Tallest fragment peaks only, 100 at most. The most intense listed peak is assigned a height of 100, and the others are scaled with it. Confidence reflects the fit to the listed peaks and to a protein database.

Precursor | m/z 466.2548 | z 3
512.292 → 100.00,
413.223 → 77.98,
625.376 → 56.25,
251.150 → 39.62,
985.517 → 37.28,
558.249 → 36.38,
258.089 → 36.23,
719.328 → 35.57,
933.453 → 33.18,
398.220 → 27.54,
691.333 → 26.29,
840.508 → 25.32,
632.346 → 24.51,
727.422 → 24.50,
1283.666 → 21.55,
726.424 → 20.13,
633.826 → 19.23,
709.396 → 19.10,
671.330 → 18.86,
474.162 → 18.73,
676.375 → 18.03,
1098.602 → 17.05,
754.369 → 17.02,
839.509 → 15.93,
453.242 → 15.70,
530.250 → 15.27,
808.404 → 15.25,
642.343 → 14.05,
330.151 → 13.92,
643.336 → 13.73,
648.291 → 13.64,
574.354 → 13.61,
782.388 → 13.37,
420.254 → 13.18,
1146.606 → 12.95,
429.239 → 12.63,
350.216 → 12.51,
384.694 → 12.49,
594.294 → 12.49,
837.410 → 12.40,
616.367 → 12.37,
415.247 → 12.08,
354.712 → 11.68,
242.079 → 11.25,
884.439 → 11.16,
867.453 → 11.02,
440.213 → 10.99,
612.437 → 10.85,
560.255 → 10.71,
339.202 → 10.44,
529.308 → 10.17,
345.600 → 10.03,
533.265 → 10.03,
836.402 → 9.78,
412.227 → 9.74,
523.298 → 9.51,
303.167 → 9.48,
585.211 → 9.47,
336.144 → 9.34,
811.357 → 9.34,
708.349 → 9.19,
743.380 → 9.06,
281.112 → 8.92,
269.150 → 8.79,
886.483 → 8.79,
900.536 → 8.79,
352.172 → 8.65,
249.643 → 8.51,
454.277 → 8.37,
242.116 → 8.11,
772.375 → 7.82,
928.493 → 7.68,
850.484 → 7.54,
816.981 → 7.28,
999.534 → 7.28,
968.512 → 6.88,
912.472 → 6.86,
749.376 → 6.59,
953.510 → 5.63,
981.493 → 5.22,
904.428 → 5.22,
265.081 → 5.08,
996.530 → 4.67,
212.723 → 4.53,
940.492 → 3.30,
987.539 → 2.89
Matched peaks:
413.223: y3
512.292: y4
625.376: y5
726.424: y6
839.509: y7
420.254: y7²⁺
999.534: y8
1146.606: y9
1283.666: y10
642.343: y10²⁺
251.150: b2
398.220: b3
558.249: b4
671.330: b5
772.375: b6
709.396: y6-NH3
354.712: y6-H2O²⁺
633.826: y10-NH3²⁺
754.369: b6-H2O
867.453: b7-H2O
530.250: a4
643.336: a5
350.216: LVH internal
Proposed peptide: IHFC(+57.02)ITLVHTR
How sure: confident
Lower-ranked matches: none found
PTMs: carbamidomethylation on C4; Molecular formula: C63H101N19O15S; Monoisotopic mass: 1395.7445 Da; Mass error: -1.4 ppm; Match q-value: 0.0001; Protein match: Sphingosine-1-phosphate lyase 1 (Sgpl1, Q8R0X7); Position in protein: 483-493; Species: Mus musculus; Precursor neutral mass: 1395.743 Da; Order not shown by the fragments: H9-R11

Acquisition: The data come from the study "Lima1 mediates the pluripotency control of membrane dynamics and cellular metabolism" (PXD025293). Sampled organism(s): Mus musculus. The sample: treatment: proximity-dependent biotinylation of Lima1 interactors; extract: anti-biotin antibody enrichment of biotinylated peptides. Proteolytic enzyme: trypsin. The instrument in this experiment was timsTOF Pro. The peak lists were processed by MaxQuant, which moves fragments of known charge to their 1+ m/z.